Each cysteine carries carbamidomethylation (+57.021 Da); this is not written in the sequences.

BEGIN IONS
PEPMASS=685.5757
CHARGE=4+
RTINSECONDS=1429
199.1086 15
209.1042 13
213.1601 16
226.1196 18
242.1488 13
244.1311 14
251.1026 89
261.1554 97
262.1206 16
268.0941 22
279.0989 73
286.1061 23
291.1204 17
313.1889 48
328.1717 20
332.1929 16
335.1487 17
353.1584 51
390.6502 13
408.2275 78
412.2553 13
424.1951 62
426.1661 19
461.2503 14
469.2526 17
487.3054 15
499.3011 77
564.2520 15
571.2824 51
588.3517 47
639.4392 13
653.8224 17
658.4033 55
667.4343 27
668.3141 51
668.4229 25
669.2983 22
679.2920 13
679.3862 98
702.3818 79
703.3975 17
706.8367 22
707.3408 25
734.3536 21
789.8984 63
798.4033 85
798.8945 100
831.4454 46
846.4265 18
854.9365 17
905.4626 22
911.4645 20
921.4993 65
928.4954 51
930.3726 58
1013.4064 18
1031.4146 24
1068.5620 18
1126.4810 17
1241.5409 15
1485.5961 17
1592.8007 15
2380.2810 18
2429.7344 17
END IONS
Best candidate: NTHAFDEDTLNGRPNEPENTSRPK
Probability correct: 0.90
Calculated monoisotopic mass: 2738.2644 Da
Mass error: +3.4 ppm
Explained intensity: 32%
Backbone bonds with an ion: 10 of 23
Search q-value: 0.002
Source protein: Uncharacterized protein (LMXM_32_2440, E9B483)
Observed mass: 2738.274 Da
Peptide ends: one end was not made by the enzyme
Residues the ladder does not order: N1-H3, F5-D8, N11-E16, S21-K24
Fragment matches: [(487.3054, "y4"), (588.3517, "y5"), (702.3818, "y6"), (831.4454, "y7"), (928.4954, "y8"), (798.4033, "y14^2"), (854.9365, "y15^2"), (905.4626, "y16^2"), (353.1584, "b3"), (424.1951, "b4"), (930.3726, "b8"), (1031.4146, "b9"), (911.4645, "y8-NH3"), (789.8984, "y14-NH3^2"), (846.4265, "y15-NH3^2"), (335.1487, "b3-H2O"), (1013.4064, "b9-H2O"), (1126.4810, "b10-H2O")]

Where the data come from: Material from Leishmania mexicana MHOM/GT/2001/U1103 was analysed. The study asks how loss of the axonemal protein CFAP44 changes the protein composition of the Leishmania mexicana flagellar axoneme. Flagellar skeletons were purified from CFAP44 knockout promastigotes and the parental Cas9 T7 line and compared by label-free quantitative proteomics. Experimental condition: strain: MHOM/GT/2001/U1103 Cas9 T7; material: flagellar skeletons (axonemes) of promastigotes; genotype: parental (Cas9 T7); extract: detergent- and salt-insoluble flagellar skeleton fraction. Enzyme used for proteolysis: trypsin. Fragment spectra were generated by HCD and measured on Q Exactive.